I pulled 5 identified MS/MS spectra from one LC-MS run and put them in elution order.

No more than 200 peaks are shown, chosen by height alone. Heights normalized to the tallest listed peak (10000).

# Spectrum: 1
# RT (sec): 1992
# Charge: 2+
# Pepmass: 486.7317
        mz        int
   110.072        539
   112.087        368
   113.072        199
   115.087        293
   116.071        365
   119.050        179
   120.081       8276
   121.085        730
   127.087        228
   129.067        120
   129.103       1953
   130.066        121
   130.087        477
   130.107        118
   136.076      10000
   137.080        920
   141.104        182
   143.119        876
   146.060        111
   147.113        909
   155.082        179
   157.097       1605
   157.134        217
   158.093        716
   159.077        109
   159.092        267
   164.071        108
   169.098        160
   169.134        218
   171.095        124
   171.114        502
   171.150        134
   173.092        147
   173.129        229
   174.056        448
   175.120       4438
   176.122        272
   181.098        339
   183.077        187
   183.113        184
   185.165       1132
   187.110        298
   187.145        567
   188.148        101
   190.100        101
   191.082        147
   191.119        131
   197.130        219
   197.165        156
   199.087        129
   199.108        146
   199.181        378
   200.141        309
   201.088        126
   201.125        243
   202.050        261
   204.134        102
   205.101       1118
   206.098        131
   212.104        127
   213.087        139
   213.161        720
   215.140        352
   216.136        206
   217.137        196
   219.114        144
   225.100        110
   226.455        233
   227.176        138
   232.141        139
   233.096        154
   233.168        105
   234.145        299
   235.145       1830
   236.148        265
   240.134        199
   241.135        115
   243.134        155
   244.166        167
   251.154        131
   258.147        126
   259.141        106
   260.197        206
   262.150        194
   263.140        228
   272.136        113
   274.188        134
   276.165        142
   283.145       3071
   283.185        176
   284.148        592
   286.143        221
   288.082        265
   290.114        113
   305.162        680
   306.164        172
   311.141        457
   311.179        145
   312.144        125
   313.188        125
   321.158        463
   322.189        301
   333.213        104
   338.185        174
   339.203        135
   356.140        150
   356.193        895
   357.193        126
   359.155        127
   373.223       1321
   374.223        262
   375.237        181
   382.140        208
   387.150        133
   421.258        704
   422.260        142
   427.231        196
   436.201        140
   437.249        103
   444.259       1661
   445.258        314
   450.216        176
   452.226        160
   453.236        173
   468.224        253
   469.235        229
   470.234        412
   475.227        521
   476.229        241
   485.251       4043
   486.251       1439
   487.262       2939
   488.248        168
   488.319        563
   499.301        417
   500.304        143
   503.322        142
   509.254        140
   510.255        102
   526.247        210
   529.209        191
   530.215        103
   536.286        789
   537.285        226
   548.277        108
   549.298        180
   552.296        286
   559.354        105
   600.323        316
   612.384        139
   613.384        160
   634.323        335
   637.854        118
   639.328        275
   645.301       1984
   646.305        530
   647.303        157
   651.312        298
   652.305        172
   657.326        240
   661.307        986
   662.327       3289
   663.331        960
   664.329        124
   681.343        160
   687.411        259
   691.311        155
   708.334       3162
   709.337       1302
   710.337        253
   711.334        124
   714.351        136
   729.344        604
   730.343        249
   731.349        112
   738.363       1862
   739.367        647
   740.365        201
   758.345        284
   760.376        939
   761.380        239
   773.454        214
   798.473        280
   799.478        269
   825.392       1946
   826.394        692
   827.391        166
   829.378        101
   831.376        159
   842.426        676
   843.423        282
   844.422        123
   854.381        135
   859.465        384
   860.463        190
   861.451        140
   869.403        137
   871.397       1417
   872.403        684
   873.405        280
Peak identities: 175.120: y1; 322.189: y2; 552.296: y4; 681.343: y5; 738.363: y6; 869.403: y7; 233.096: b2; 158.093: y1-17; 305.162: y2-17; 436.201: y3-17; 205.101: a2; 286.143: int GEV; 112.087: imm R-17; 120.081: imm F; 121.085: imm F 13C; 176.122: y1 13C; 306.164: y2-17 13C; 739.367: y6 13C; 740.365: y6 13C2
Candidate: TMGEVMFR isolated at M+2 - probable
Modifications: none
Bonds covered: 6 of 7
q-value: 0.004
Neutral mass: 971.449 Da (M+2 peak)

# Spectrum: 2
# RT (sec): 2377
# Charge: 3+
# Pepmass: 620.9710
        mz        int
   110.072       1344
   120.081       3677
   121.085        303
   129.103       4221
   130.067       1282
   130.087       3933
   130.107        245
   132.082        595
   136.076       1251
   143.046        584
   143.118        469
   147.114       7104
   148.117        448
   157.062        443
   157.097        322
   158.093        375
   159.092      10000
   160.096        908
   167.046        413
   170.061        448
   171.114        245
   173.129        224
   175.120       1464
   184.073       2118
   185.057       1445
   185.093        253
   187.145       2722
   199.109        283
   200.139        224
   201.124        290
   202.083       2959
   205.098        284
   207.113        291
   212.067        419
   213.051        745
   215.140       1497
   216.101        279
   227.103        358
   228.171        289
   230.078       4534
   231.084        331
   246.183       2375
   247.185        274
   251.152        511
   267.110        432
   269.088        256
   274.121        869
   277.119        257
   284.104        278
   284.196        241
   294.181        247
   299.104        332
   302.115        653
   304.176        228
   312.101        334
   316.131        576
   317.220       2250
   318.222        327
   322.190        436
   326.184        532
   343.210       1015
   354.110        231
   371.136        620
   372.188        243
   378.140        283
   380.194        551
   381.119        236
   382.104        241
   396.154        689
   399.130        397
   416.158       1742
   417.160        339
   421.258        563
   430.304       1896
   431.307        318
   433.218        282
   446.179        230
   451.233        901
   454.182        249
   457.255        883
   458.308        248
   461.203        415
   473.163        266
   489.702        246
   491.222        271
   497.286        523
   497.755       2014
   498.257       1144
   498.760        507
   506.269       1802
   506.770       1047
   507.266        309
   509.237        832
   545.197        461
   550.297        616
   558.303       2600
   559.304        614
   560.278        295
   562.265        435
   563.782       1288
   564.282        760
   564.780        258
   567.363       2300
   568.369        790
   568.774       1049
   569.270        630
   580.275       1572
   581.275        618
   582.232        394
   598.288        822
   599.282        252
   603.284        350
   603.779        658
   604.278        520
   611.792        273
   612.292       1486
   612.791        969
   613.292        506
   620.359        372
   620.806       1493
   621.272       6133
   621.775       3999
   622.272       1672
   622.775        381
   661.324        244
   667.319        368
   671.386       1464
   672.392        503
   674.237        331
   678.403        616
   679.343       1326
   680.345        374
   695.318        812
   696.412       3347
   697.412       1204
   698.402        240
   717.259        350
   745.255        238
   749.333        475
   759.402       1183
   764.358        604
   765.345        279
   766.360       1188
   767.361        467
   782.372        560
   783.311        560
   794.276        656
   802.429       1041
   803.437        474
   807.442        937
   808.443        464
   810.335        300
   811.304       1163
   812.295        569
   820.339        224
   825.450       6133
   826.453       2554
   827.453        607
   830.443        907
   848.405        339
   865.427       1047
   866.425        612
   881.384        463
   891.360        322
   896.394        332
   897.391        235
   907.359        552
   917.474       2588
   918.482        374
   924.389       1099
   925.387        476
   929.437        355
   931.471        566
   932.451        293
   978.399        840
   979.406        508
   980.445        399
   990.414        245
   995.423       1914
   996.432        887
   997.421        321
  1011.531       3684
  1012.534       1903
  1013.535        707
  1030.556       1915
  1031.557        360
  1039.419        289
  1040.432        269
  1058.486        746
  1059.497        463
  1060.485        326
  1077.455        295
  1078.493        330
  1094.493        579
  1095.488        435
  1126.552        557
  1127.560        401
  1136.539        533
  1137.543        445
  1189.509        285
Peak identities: 175.120: y1; 343.210: y3; 457.255: y4; 558.303: y5; 671.386: y6; 802.429: y7; 931.471: y8; 372.188: b3; 598.288: b5; 782.372: b7; 929.437: b8; 1058.486: b9; 158.093: y1-17; 326.184: y3-17; 451.233: b4-18; 580.275: b5-18; 764.358: b7-18; 765.345: b7-17; 120.081: imm F; 121.085: imm F 13C; 559.304: y5 13C; 581.275: b5-18 13C; 672.392: y6 13C; 803.437: y7 13C; 1059.497: b9 13C
Candidate: KNEPEPSFEMLTNPAR isolated at M+1 - probable
Modifications: none
Bonds covered: 10 of 15
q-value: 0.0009
Neutral mass: 1859.891 Da (M+1 peak)

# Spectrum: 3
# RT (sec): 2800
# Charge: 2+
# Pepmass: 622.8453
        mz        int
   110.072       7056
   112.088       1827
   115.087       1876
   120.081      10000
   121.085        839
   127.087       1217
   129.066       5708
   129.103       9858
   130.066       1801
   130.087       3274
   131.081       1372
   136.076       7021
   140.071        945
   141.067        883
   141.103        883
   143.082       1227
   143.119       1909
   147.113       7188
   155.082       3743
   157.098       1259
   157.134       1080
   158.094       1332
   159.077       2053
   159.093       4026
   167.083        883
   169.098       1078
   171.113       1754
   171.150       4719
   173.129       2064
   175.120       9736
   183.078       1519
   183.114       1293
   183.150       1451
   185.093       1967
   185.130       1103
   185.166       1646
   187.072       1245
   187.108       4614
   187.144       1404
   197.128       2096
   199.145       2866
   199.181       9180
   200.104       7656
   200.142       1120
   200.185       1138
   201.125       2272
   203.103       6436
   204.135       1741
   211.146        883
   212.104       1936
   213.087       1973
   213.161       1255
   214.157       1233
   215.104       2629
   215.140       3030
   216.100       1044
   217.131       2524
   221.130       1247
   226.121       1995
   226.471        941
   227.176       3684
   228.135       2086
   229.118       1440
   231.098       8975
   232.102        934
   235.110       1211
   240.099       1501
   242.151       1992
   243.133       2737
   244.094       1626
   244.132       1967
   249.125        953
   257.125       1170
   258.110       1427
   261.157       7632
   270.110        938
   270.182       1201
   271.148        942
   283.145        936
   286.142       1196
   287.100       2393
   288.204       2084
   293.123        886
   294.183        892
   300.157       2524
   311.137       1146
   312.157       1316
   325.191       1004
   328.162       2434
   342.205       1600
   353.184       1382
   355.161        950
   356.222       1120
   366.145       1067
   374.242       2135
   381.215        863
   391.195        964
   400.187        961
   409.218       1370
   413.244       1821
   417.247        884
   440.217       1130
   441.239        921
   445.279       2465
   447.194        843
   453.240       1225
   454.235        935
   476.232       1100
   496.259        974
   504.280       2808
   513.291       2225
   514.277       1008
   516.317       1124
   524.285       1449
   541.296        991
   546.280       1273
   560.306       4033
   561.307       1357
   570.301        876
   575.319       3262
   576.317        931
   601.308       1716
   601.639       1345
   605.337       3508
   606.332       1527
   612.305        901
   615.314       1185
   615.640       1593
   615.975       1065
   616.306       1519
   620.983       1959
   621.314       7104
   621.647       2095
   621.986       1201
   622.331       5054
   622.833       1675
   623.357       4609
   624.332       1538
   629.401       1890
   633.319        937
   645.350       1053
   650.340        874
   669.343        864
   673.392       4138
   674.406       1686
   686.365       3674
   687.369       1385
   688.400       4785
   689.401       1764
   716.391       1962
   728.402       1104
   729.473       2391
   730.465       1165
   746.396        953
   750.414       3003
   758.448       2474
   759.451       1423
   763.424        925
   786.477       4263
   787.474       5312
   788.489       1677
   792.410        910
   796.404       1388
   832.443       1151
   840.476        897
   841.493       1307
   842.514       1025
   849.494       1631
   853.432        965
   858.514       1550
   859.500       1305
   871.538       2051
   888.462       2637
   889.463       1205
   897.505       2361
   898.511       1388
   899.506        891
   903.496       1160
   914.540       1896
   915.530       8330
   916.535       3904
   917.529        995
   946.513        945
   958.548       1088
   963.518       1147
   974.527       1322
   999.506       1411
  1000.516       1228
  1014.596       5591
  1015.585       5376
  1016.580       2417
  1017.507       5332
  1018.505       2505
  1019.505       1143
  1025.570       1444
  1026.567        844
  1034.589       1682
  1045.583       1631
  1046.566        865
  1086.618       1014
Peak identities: 147.113: y1; 261.157: y2; 374.242: y3; 445.279: y4; 560.306: y5; 673.392: y6; 786.477: y7; 914.540: y8; 129.066: b2; 200.104: b3; 328.162: b4; 129.103: y1-18; 130.087: y1-17; 244.132: y2-17; 897.505: y8-17; 1025.570: y9-17; 513.291: y9-17^2+; 311.137: b4-17; 561.307: y5 13C; 898.511: y8-17 13C; 1026.567: y9-17 13C
Candidate: GAAQQLLDAINK isolated at M+3 - probable
Modifications: none
Bonds covered: 10 of 11
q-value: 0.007
Neutral mass: 1243.676 Da (M+3 peak)
Further peaks fit a co-eluting peptide: TEVGAVLAITDR, 2+, precursor 622.85. Ions: 175.120: y1; 231.098: b2; 391.195: y3; 504.280: y4; 575.319: y5; 688.400: y6; 787.474: y7; 858.514: y8; 915.530: y9; 1014.596: y10

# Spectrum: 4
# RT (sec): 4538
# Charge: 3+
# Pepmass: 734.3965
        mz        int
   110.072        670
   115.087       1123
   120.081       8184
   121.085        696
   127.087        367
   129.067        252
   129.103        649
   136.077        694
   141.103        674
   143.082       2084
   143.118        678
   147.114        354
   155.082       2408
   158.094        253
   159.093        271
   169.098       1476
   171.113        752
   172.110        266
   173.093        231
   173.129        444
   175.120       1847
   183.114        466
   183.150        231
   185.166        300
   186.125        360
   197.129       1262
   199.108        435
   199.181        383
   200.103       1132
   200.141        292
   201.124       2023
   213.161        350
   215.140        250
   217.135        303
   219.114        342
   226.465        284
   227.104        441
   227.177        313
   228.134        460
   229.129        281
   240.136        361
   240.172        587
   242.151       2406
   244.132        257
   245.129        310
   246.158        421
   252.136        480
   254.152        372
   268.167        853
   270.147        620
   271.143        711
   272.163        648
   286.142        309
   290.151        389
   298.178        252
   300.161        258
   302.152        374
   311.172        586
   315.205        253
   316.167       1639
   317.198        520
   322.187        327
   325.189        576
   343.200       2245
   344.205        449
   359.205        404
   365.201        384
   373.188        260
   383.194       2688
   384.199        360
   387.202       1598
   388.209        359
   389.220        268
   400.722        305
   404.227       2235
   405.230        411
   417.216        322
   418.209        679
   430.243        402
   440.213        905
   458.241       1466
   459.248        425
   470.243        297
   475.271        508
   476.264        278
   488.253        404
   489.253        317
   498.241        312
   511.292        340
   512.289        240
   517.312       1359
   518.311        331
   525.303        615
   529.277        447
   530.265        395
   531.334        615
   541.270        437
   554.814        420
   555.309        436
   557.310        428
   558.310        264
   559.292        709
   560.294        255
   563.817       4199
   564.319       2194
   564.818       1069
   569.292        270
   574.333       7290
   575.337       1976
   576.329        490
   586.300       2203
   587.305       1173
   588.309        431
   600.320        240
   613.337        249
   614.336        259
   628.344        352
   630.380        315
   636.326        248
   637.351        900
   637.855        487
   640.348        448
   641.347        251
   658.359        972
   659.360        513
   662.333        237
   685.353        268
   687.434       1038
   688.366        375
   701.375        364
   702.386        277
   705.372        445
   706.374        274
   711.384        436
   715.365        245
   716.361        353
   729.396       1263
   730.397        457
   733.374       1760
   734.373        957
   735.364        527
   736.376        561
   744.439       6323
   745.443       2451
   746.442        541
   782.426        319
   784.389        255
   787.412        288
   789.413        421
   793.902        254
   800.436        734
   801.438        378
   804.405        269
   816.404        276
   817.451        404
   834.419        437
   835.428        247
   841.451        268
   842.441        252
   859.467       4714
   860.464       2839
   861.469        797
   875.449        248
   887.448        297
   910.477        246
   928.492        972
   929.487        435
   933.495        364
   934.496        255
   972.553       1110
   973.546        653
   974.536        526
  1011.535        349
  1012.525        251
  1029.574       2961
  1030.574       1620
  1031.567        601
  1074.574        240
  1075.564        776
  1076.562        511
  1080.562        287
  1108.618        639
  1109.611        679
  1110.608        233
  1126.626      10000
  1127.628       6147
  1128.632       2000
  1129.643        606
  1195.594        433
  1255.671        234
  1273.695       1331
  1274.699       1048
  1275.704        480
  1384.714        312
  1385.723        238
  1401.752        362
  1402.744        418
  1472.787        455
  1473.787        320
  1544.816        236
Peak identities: 175.120: y1; 246.158: y2; 317.198: y3; 404.227: y4; 517.312: y5; 574.333: y6; 744.439: y8; 859.467: y9; 972.553: y10; 1029.574: y11; 1126.626: y12; 563.817: y12^2+; 1273.695: y13; 637.351: y13^2+; 1401.752: y14; 701.375: y14^2+; 1472.787: y15; 143.082: b2; 242.151: b3; 343.200: b4; 511.292: b6; 658.359: b7; 729.396: b8; 800.436: b9; 928.492: b10; 1075.564: b11; 158.094: y1-17; 229.129: y2-17; 387.202: y4-17; 557.310: y6-17; 841.451: y9-18; 842.441: y9-17; 1108.618: y12-18; 554.814: y12-18^2+; 555.309: y12-17^2+; 628.344: y13-18^2+; 325.189: b4-18; 640.348: b7-18; 711.384: b8-18; 782.426: b9-18; 910.477: b10-18; 115.087: a2; 315.205: a4; 127.087: int PG-28; 141.103: int PA-28; 143.118: int AV-28; 155.082: int PG; 169.098: int PA; 171.113: int AV; 172.110: int AQ-28; 173.129: int VT-28; 183.114: int VT-18; 199.108: int TP; 200.103: int AQ; 201.124: int VT; 217.135: int FP-28; 219.114: int AF; 228.134: int GLG; 245.129: int FP; 252.136: int TPA-18; 254.152: int AVT-18; 268.167: int PGL; 270.147: int TPA; 271.143: int AAQ; 272.163: int AVT; 286.142: int GLN[Deamidated]; 290.151: int AFA; 298.178: int VTP; 302.152: int FPG; 316.167: int PAF; 373.188: int QFP; 383.194: int PGLN[Deamidated]; 417.216: int TPAF; 418.209: int FAAQ; 440.213: int PGLN[Deamidated]G; 458.241: int PAFAA; 586.300: int PAFAAQ; 120.081: imm F; 121.085: imm F 13C; 344.205: b4 13C; 384.199: int PGLN[Deamidated] 13C; 388.209: y4-17 13C; 405.230: y4 13C; 459.248: int PAFAA 13C; 518.311: y5 13C; 558.310: y6-17 13C; 564.319: y12^2+ 13C; 564.818: y12^2+ 13C2; 575.337: y6 13C; 587.305: int PAFAAQ 13C; 588.309: int PAFAAQ 13C2; 637.855: y13^2+ 13C; 641.347: b7-18 13C; 659.360: b7 13C; 730.397: b8 13C; 745.443: y8 13C; 746.442: y8 13C2; 801.438: b9 13C; 860.464: y9 13C; 861.469: y9 13C2; 929.487: b10 13C; 1030.574: y11 13C; 1076.562: b11 13C; 1127.628: y12 13C; 1128.632: y12 13C2; 1129.643: y12 13C3; 1274.699: y13 13C; 1275.704: y13 13C2; 1402.744: y14 13C; 1473.787: y15 13C
Candidate: AAVTPAFAAQFPGLN[Deamidated]GLGLSAAR - confident
Modifications: deamidation on N15
Bonds covered: 19 of 22
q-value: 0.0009
Neutral mass: 2200.168 Da

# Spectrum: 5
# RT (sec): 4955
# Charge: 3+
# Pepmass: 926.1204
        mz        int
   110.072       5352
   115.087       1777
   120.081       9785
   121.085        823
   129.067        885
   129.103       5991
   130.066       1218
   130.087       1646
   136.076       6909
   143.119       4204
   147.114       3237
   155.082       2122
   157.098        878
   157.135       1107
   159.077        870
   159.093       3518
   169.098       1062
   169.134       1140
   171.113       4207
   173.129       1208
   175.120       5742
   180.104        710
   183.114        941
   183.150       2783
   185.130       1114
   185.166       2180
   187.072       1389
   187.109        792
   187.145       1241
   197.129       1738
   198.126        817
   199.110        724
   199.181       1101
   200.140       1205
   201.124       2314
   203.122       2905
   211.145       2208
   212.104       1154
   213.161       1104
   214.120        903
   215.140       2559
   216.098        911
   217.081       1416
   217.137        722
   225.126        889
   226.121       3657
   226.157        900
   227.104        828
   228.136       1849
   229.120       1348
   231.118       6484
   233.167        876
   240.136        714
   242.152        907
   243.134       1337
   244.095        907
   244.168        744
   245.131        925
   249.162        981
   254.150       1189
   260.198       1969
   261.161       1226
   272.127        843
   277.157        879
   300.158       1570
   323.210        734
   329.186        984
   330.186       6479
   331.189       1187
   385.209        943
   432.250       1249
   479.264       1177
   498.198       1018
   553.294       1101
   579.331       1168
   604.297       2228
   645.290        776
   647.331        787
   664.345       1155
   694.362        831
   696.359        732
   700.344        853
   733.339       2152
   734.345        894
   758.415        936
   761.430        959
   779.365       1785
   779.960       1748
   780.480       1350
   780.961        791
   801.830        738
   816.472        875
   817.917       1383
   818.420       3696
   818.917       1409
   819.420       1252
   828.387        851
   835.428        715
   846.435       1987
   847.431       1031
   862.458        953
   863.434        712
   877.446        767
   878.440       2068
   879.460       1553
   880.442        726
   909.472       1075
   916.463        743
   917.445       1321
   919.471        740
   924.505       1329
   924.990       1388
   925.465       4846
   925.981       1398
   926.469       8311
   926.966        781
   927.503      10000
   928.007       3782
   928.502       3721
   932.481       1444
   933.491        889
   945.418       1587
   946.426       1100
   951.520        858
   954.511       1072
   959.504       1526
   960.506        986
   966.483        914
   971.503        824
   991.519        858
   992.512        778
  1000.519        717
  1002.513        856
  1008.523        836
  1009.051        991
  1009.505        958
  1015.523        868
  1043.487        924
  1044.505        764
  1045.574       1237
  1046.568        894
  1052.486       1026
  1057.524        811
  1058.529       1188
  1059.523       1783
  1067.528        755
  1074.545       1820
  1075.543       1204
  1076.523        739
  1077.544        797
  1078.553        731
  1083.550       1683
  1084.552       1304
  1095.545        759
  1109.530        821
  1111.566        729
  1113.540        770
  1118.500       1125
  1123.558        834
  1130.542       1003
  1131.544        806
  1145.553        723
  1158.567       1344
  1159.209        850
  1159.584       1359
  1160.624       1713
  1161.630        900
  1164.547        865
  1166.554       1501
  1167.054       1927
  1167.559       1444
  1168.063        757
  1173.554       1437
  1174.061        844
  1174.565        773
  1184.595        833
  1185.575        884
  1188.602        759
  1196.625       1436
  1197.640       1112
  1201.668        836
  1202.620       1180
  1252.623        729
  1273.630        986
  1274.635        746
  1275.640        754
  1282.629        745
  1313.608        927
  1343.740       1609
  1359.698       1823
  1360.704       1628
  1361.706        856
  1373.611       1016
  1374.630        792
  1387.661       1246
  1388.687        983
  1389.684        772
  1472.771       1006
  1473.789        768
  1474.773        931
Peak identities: 147.114: y1; 260.198: y2; 432.250: y4; 604.297: y6; 733.339: y7; 846.435: y8; 959.504: y9; 1074.545: y10; 1202.620: y11; 1273.630: y12; 1166.554: y22^2+; 231.118: b2; 330.186: b3; 1387.661: b13; 129.103: y1-18; 130.087: y1-17; 1057.524: y10-17; 1184.595: y11-18; 1185.575: y11-17; 1109.530: y21-17^2+; 203.122: a2; 300.158: int LEG; 120.081: imm F; 121.085: imm F 13C; 331.189: b3 13C; 734.345: y7 13C; 847.431: y8 13C; 960.506: y9 13C; 1058.529: y10-17 13C; 1059.523: y10-17 13C2; 1075.543: y10 13C; 1167.054: y22^2+ 13C; 1167.559: y22^2+ 13C2; 1168.063: y22^2+ 13C3; 1274.635: y12 13C; 1275.640: y12 13C2
Candidate: MVVIPPGMDFSNVNAQDLLEGDGDLK isolated at M+2 - confident
Modifications: none
Bonds covered: 14 of 25
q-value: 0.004
Neutral mass: 2775.339 Da (M+2 peak)

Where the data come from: Proteins were digested with trypsin. Fragmentation by HCD.